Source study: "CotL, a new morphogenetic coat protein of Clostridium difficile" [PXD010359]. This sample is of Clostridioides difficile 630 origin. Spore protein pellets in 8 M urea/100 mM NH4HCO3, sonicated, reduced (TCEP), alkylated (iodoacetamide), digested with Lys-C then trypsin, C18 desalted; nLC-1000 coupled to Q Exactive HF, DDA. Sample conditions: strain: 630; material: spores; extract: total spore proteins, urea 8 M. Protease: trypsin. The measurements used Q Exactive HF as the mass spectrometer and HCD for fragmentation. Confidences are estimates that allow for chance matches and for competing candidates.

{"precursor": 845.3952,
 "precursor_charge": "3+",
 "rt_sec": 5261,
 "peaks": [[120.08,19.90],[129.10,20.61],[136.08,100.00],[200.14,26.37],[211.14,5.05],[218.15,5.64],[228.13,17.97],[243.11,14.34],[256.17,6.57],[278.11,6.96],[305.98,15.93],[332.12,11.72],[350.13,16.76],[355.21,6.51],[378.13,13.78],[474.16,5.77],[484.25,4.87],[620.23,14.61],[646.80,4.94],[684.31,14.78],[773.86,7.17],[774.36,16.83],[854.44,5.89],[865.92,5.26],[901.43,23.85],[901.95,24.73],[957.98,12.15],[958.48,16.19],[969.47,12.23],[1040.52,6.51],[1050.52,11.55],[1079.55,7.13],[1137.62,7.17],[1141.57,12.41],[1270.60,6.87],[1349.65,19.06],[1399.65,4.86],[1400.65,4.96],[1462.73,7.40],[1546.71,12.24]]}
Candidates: {"(+27.99)-EGYNQIAAIFEETANNEKEHAK": "75%", "anything else": "25%"}
Annotation:
120.08 → immonium F
129.10 → y1-H2O
136.08 → immonium Y
200.14 → y2-H2O
218.15 → y2
243.11 → int. NQ
256.17 → int. IAA
278.11 → int. YN
350.13 → a3
355.21 → y3
378.13 → b3
474.16 → b4-H2O
484.25 → y4
620.23 → b5
773.86 → y13 2+
865.92 → y15 2+
901.43 → y16 2+
957.98 → y17 2+
958.48 → y17 2+ M+1
969.47 → y8
1040.52 → y9
1141.57 → y10
1270.60 → y11
1399.65 → y12
1400.65 → y12 M+1
1546.71 → y13